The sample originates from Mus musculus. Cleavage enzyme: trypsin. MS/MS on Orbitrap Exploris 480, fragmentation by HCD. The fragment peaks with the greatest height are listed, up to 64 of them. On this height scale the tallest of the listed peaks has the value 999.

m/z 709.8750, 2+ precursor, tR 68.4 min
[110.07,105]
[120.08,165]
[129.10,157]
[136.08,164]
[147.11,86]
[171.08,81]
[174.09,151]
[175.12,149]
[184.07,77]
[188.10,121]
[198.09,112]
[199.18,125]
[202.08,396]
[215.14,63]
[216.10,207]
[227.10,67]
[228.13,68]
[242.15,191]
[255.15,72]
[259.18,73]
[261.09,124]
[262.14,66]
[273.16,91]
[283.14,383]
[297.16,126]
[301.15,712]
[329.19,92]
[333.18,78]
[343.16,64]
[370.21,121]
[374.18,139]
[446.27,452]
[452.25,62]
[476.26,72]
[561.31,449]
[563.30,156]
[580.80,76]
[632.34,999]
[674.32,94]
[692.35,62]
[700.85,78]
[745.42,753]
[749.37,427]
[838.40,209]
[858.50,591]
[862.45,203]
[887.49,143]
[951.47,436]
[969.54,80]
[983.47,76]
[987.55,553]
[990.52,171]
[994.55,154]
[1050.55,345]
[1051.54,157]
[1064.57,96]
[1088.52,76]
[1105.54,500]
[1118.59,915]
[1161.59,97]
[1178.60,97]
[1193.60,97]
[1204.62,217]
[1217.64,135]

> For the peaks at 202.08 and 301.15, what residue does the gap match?
The residue mass of valine (V) is 99.07, which matches the gap of 99.07.

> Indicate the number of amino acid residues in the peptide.
13 amino acid residues.

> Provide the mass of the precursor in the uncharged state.
Taking the proton mass 1.00728 off the m/z and then multiplying by 2 gives 1417.735 Da.

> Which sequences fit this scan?
NSVMELIAN[Deamidated]GTLR (90%)

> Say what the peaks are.
174.09 = a2, 175.12 = y1, 184.07 = b2-H2O, 202.08 = b2, 215.14 = int TL, 261.09 = int ME, 273.16 = a3, 283.14 = b3-H2O, 301.15 = b3, 374.18 = int MEL, 446.27 = y4, 632.34 = y6, 674.32 = b6, 700.85 = p-H2O++, 745.42 = y7, 858.50 = y8, 969.54 = y9-H2O, 987.55 = y9, 1118.59 = y10, 1217.64 = y11

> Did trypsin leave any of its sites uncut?
The peptide contains none.

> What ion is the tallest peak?
What appears at m/z 632.34 is y6, namely the last 6 residues (ANGTLR), charge 1+.

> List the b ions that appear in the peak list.
b2, b3 and b6.